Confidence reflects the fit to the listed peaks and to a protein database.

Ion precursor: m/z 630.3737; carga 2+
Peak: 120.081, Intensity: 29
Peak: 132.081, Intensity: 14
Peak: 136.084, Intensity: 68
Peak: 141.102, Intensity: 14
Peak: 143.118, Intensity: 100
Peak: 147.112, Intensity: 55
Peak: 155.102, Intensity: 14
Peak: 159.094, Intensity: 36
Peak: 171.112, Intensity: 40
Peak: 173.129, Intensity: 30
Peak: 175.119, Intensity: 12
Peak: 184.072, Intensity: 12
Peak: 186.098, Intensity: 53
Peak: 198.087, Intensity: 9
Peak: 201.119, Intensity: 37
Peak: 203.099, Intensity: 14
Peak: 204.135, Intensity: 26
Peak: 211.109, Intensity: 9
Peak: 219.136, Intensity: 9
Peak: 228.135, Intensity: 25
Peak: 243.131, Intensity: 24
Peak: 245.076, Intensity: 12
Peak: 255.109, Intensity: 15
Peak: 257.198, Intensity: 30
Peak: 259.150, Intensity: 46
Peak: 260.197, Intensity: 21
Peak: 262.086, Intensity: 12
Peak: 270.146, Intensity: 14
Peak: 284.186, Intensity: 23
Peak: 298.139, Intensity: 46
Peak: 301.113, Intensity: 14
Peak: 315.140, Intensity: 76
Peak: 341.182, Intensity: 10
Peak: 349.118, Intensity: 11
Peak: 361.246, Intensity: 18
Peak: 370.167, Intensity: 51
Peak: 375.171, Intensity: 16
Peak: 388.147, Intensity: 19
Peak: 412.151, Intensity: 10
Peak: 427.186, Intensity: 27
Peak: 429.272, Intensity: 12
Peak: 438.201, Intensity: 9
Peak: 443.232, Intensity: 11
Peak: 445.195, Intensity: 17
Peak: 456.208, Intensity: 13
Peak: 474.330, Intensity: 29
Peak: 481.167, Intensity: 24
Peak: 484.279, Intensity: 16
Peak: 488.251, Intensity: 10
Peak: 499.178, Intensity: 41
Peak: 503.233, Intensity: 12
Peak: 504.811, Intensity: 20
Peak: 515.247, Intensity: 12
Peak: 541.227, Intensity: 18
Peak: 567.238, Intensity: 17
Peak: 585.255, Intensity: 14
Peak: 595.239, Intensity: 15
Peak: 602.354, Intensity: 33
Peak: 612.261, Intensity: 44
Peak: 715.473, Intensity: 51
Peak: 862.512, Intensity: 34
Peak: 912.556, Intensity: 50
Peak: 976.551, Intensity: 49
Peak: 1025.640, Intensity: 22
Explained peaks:
147.11 → y1 +K
260.20 → y2 +I
361.25 → y3 +T
474.33 → y4 +L
715.47 → y6 +LQ
862.51 → y7 +M(ox)
976.55 → y8 +N
171.11 → b2 +GI
912.56 → y8-CH4SO
1025.64 → y9-CH4SO
143.12 → a2
375.17 → internal LNM(ox)
488.25 → internal ILNM(ox)
503.23 → internal NM(ox)LQ
Hits: {"GILNM(ox)LQLTIK": 0.99}
Modifications: oxidation on M5
Formula: C56H102N14O16S
Theoretical neutral mass: 1258.7319 Da
Share of listed intensity explained: 30%
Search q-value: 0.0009
Measured neutral mass: 1258.733 Da
Order not fixed by the main ion series: G1-I2, L6-Q7

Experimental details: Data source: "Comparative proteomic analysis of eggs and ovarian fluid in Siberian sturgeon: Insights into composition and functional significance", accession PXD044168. The sample was taken from Acipenser baerii. Proteins were cut into peptides with trypsin. The measurements were made on Orbitrap Exploris 480.